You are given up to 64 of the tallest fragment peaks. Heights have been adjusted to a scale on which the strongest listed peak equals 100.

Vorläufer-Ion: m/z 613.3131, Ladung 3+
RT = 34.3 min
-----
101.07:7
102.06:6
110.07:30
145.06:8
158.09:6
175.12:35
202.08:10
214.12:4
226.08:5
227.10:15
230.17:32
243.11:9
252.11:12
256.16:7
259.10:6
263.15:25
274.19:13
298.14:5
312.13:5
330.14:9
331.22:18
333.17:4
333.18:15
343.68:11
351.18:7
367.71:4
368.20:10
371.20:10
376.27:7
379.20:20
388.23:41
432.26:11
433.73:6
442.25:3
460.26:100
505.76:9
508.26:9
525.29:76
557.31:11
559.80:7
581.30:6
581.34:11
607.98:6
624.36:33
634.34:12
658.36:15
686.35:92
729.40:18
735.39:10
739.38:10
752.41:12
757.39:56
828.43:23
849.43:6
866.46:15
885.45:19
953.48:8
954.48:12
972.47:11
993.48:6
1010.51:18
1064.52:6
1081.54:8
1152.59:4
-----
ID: [+229.1629]-TEPEAAGSNQVHNVR, 99%
Mods: a TMT 6/10/11-plex tag on the N-terminus
Formula: C73[13C]4H125N24[15N]O27
Monoisotopic mass: 1836.9281 Da
Error: -5.8 ppm
Matched intensity: 89%
Protein: RAS protein activator like-3 (Rasal3, Q8C2K5)
Protein positions: 211-225
Organism: Mus musculus
Order not shown by the fragments: none
Peak labels: {"460.26": "b2", "686.35": "b4", "525.29": "y4", "757.39": "b5", "388.23": "y3", "175.12": "y1", "624.36": "y5", "230.17": "whole tag", "110.07": "imm. H", "263.15": "y4^2+", "828.43": "b6", "885.45": "b7", "331.22": "b1", "729.40": "a5", "1010.51": "y9", "866.46": "y7", "227.10": "int(EP)", "658.36": "a4", "274.19": "y2", "252.11": "int(HN)", "954.48": "b8-H2O", "752.41": "y6", "557.31": "b3", "432.26": "a2", "972.47": "b8", "735.39": "y6-NH3", "368.20": "y6-NH3^2+", "371.20": "y3-NH3", "202.08": "int(SN)", "739.38": "b5-H2O", "243.11": "int(NQ)", "330.14": "int(SNQ)", "505.76": "y9^2+", "508.26": "y4-NH3", "953.48": "y8", "1081.54": "y10", "145.06": "int(GS)", "351.18": "int(VHN)", "101.07": "imm. Q", "993.48": "y9-NH3", "158.09": "y1-NH3", "433.73": "y7^2+", "1064.52": "y10-NH3", "849.43": "y7-NH3", "259.10": "int(GSN)", "102.06": "imm. E", "298.14": "int(PEA)", "312.13": "int(SNQ-H2O)", "214.12": "int(NV)", "1152.59": "y11", "442.25": "b2-H2O"}

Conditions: Sample source (organism): Mus musculus. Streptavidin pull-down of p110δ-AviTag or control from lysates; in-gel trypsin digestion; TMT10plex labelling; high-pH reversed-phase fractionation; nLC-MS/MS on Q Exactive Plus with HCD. enzyme=trypsin. The measurements used Q Exactive Plus as the mass spectrometer and HCD for fragmentation.